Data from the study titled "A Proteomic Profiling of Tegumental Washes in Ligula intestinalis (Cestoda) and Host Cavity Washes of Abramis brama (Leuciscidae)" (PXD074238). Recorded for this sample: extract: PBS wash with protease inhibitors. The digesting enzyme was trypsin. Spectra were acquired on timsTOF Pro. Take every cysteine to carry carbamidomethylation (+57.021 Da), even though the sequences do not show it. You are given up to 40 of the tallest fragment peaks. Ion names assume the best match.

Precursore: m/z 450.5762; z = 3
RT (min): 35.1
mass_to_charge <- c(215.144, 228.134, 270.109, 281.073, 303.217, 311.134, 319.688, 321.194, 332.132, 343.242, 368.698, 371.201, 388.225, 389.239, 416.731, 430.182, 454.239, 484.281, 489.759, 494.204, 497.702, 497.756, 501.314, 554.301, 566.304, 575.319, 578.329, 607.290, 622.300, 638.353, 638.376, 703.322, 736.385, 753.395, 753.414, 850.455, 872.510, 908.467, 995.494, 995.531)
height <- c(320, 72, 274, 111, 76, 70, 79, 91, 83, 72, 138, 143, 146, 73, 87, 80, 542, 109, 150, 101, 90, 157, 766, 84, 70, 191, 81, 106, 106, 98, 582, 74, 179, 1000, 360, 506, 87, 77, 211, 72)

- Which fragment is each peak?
  228.134 -> int. IN; 270.109 -> int. GPN(deam); 319.688 -> y(5)++; 371.201 -> y(3)-NH3+; 388.225 -> y(3)+; 454.239 -> y(8)++; 484.281 -> y(4)-NH3+; 497.756 -> y(9)++; 501.314 -> y(4)+; 554.301 -> y(10)++; 638.376 -> y(5)+; 736.385 -> y(6)-NH3+; 753.395 -> y(6)+; 850.455 -> y(7)+

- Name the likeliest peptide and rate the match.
  * ELLSGPN(deam)HINVR | 99%